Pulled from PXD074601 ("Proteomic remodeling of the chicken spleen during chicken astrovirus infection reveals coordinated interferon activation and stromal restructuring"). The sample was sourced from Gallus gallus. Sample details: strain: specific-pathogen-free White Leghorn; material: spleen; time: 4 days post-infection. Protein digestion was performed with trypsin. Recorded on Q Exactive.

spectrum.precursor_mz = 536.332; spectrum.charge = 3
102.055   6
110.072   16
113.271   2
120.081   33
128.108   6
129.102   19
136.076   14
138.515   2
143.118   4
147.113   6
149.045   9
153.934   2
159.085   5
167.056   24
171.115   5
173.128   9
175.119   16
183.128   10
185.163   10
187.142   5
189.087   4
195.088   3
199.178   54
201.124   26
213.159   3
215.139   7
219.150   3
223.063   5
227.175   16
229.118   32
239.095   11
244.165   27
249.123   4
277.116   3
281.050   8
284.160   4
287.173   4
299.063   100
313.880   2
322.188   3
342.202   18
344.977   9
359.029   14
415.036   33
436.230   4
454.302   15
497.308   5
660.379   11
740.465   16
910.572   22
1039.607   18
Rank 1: LLDLLEGLTGKPLPK
Estimated probability: 0.99
Chemical formula: C75H131N17O21; Monoisotopic mass: 1605.9705 Da; Intensity explained: 32%; Bond coverage: 8 of 14; From protein: Utrophin (UTRN, A0A8V0XEV5); Protein's organism: Gallus gallus; Neutral mass: 1605.974 Da
Annotation:
m/z 199.18: a2
m/z 244.17: y2
m/z 910.57: y9
m/z 129.10: y1-H2O
m/z 1039.61: y10
m/z 342.20: b3
m/z 227.18: b2
m/z 740.47: y7
m/z 454.30: y4
m/z 147.11: y1
m/z 102.06: immonium E
m/z 287.17: internal TGK